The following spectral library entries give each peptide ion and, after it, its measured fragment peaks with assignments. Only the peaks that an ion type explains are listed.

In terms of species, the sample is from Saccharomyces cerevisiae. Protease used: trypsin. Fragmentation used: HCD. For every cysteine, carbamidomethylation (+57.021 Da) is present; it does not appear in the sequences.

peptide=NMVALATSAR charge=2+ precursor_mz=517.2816
86.097 999 immonium L/I
104.054 38 immonium M
175.121 64 y1
218.098 204 a2
246.093 196 b2
315.178 284 y3-H2O
328.136 28 b3-NH3
333.189 434 y3
345.163 139 b3
416.201 29 b4
434.240 49 y4
505.278 119 y5
618.363 113 y6
689.401 338 y7
788.470 229 y8
P(correct): 99%